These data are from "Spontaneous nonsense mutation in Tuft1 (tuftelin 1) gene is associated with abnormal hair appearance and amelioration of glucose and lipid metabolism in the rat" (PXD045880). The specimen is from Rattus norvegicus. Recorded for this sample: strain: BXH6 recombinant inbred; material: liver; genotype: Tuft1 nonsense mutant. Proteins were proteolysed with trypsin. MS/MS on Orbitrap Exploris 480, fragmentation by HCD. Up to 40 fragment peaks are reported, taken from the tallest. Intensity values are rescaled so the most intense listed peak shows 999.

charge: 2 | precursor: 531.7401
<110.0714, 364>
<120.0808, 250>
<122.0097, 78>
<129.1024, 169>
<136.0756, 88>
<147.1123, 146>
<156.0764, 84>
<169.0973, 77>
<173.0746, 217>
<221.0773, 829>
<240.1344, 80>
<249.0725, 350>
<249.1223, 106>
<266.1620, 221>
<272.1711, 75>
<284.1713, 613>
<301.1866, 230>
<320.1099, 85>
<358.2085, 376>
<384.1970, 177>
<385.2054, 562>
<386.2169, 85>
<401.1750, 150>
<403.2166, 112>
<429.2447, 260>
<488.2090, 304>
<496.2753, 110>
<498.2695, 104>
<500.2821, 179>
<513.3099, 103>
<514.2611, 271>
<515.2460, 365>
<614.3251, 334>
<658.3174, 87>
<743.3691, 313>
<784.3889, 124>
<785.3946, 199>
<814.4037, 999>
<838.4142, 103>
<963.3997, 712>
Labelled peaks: y1-H2O at 129.10, y1 at 147.11, a2 at 221.08, b2 at 249.07, y3 at 301.19, b3 at 320.11, y4 at 358.21, y5 at 429.24, y6 at 500.28, y7 at 614.33, y8 at 743.37, y9 at 814.40, y10 at 963.40
Peptide matches:
- VC(mmts)AENAAGPGK: firm, 99%
Formula: C42H71N13O15S2 | Theoretical neutral mass: 1061.4634 Da | Matched intensity: 49% | Backbone bonds with an ion: 9 of 10 | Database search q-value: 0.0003